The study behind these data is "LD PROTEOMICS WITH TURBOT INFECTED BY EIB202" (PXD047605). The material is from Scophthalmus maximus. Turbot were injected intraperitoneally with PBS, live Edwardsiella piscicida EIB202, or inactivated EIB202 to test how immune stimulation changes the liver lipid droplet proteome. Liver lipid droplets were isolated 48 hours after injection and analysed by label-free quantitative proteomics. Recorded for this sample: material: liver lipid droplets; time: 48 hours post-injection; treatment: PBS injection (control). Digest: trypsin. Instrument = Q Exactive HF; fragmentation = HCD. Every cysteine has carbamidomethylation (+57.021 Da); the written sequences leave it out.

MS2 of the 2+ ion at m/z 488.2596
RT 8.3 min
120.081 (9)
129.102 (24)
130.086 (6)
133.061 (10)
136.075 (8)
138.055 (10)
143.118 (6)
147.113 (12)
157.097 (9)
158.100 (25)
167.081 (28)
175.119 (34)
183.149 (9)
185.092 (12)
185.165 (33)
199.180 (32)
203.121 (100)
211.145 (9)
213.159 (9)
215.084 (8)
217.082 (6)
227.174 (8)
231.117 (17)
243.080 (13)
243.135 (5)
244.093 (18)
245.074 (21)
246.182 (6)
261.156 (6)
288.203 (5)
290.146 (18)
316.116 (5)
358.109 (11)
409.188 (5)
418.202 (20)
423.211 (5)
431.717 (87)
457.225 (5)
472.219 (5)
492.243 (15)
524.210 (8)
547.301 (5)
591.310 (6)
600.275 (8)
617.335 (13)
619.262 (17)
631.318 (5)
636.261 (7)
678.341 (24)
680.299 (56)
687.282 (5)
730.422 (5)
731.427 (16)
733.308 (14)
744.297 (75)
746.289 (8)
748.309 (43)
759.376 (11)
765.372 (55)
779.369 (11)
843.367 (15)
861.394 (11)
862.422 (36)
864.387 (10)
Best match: IPSSVTTDR, probability 99%
Calculated mass: 974.5033 Da
Precursor error: +1.4 ppm
Bond coverage: 7 of 8
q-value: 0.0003
Order not fixed by the main ion series: none
Peaks accounted for: y1 at 175.119, y2 at 290.146, y4 at 492.243, y5 at 591.310, y6 at 678.341, y7 at 765.372, y8 at 862.422, y8^2 at 431.717, b2 at 211.145, a2 at 183.149
Another precursor seems to contribute: MVGYDM[+15.9949]SR/2 at m/z 487.71, with b2 at 231.117, y3 at 409.188, y4 at 524.210, y6 at 744.297, y7 at 843.367